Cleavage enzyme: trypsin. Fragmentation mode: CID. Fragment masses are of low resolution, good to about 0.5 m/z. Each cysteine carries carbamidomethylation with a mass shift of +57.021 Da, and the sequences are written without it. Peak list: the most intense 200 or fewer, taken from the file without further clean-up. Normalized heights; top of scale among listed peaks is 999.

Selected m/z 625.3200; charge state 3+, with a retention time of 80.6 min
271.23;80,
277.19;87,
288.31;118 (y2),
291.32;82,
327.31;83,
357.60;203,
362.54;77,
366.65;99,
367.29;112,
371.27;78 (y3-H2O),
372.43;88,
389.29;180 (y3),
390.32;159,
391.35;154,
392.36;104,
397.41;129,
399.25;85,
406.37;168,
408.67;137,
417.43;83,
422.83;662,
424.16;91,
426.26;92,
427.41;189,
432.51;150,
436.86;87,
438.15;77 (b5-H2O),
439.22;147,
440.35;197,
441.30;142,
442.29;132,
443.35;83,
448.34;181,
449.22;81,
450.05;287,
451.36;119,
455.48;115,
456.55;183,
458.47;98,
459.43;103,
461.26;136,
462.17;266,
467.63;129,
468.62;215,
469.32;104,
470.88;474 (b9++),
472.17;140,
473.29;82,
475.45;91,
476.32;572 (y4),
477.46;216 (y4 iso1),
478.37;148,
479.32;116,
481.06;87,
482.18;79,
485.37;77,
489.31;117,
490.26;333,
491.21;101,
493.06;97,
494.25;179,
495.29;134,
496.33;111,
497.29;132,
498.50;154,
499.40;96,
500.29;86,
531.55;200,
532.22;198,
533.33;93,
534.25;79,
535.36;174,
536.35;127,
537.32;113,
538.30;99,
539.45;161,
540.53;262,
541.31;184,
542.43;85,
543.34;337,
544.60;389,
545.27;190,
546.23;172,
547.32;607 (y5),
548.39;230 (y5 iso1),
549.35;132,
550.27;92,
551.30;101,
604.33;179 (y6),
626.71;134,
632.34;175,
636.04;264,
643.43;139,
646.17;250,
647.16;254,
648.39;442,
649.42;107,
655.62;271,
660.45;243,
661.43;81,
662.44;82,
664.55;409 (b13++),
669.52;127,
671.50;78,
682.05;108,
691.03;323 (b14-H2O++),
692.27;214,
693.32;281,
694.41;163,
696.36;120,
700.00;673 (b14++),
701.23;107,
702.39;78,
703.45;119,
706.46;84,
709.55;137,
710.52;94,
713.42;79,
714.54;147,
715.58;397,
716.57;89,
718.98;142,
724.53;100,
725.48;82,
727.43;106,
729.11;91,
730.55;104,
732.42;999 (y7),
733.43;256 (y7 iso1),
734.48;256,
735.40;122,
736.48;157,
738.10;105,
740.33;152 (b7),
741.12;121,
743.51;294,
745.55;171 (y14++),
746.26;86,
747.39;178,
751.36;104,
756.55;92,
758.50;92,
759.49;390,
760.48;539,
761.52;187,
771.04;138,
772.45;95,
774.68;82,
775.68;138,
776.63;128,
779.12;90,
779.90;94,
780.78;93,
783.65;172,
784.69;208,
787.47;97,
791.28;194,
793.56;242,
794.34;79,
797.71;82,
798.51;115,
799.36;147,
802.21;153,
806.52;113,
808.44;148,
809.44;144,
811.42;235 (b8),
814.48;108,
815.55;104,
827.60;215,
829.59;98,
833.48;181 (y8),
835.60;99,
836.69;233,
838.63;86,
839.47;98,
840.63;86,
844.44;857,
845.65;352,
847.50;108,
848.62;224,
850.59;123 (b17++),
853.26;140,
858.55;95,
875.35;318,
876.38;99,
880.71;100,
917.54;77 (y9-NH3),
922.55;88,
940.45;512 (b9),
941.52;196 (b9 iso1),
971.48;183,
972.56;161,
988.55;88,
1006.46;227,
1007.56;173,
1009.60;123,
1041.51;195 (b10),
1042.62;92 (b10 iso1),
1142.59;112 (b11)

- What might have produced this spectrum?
  SPSIAHFAETTQGASTIR
Posterior probability: 0.99